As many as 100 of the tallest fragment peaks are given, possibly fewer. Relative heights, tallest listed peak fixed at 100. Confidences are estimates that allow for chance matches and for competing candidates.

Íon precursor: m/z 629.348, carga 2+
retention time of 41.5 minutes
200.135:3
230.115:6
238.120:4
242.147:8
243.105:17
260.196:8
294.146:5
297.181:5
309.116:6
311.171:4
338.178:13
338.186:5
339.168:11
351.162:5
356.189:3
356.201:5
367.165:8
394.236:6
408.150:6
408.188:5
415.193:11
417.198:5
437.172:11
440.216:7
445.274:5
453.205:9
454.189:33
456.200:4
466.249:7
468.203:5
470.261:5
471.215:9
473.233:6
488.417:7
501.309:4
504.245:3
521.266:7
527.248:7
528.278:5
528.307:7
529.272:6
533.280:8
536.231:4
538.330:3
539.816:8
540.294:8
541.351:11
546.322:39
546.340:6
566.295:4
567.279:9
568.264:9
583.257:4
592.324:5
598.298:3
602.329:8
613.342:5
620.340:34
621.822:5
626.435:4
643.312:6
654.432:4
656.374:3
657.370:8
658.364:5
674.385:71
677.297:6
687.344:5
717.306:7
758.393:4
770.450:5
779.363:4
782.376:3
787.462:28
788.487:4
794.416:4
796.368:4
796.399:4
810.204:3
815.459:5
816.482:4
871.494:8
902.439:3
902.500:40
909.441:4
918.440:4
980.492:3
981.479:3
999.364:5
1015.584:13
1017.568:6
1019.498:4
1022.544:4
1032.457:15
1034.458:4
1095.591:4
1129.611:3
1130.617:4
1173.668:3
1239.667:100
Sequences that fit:
#1 QNIDIQTNALK (very high, 99%)
Intensity explained: 45%
Bond coverage: 8 of 10
Protein: RND efflux system, outer membrane lipoprotein, NodT family (Fjoh_4409, A5FBL1)
Organism: Flavobacterium johnsoniae
Precursor neutral mass: 1256.681 Da
Peak annotations:
ion	m/z
y2 +LK	260.20
y4 +NA	445.27
y5 +T	546.32
y6 +Q	674.39
y7 +I	787.46
y7^2+	394.24
y8 +D	902.50
y9 +I	1015.58
y10 +N	1129.61
b2 +QN	243.11
b3 +I	356.19
b4 +D	471.22
y5-H2O	528.31
y6-H2O	656.37
y7-NH3	770.45
b3-H2O	338.19
b3-NH3	339.17
b4-H2O	453.21
b4-NH3	454.19
b5-H2O	566.30
b5-NH3	567.28
b7-NH3	796.37
b8-H2O	909.44
b9-H2O	980.49
b9-NH3	981.48
precursor-H2O^2+	620.34
internal IQ	242.15
internal QTNA	415.19
internal IDIQ	470.26
y10 isotope	1130.62

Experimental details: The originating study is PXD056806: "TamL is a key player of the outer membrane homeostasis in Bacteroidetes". The sample was prepared from Flavobacterium johnsoniae. Sample details: medium: CYE medium. The protein sample was treated with trypsin for digestion. Spectrometer: timsTOF Pro.